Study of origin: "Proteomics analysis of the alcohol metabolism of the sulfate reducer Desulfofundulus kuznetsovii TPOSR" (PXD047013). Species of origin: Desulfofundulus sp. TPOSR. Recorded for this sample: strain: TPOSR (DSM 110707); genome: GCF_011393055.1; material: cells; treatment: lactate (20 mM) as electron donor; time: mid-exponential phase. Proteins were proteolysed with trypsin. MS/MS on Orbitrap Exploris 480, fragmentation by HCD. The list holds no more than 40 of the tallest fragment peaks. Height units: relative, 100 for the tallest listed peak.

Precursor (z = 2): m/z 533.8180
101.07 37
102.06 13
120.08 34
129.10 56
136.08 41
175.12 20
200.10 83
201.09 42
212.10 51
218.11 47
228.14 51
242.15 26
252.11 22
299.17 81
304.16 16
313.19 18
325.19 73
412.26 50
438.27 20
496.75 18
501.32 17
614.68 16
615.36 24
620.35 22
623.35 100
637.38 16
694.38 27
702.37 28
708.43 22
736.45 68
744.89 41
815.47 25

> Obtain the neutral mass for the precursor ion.
1065.621 Da, found by subtracting 1.00728 from the m/z and multiplying the difference by 2.

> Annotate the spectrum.
y2 +QA at 218.11, b2 +VQ at 228.14, b3 +A at 299.17, b4 +L at 412.26, b6 +PN at 623.35, y2-H2O at 200.10, y2-NH3 at 201.09, y3-H2O at 313.19, internal LPN at 325.19, internal LPNI at 438.27, immonium Q at 101.07

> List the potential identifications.
VQALPNILQA - 0.99

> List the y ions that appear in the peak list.
y2.

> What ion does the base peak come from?
Peak m/z 623.35 -> b6: the first 6 residues (VQALPN), charge 1+.

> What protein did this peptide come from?
Putrescine aminotransferase (SAMN02745219_02967, A0A1M6KTR8, Desulfofundulus thermosubterraneus), residues 96 to 105.

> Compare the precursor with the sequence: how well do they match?
The error is +3.0 ppm, given a calculated m/z of 533.8164.